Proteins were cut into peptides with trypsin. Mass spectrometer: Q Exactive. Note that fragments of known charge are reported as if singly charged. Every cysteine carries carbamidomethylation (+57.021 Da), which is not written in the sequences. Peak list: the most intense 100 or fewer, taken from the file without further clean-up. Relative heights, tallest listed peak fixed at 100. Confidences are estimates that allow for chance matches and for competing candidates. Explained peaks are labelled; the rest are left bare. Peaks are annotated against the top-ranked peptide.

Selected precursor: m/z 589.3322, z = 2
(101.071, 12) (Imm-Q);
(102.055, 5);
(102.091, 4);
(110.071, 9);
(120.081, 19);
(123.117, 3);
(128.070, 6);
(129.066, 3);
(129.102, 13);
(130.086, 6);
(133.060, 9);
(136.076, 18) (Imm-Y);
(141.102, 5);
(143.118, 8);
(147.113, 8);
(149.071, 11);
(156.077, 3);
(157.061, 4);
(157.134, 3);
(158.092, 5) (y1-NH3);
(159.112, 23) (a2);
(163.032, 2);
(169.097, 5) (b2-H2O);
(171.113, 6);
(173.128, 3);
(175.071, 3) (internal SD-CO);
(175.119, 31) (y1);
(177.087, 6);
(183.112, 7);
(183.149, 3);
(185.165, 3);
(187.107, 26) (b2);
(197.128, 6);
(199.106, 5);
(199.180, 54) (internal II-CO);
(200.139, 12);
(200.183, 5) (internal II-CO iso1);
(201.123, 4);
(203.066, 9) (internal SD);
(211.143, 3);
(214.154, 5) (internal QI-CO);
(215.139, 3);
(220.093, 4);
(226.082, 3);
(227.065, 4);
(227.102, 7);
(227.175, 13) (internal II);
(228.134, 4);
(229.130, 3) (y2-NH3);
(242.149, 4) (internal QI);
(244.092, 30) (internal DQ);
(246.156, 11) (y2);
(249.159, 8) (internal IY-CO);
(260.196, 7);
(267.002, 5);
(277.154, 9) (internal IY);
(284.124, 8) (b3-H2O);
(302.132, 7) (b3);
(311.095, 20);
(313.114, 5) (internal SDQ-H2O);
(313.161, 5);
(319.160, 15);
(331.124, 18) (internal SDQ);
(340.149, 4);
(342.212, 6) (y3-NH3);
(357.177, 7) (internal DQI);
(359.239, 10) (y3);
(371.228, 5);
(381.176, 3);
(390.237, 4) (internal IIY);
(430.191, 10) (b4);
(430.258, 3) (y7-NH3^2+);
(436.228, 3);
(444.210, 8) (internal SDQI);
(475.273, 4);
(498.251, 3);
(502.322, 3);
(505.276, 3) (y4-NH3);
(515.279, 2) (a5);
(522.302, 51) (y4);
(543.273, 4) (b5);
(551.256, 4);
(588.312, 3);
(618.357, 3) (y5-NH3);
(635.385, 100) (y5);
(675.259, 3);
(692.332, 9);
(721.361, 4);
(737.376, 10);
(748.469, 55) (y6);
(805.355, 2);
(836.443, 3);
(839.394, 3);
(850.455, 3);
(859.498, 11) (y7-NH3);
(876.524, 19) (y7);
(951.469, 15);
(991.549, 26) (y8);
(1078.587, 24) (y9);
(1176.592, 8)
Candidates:
  VSDQIIYLAR: very strong
PTMs: none
Chemical formula: C53H88N14O16
Calculated monoisotopic mass: 1176.6503 Da
Mass error: -0.4 ppm
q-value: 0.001
Order taken from the database: none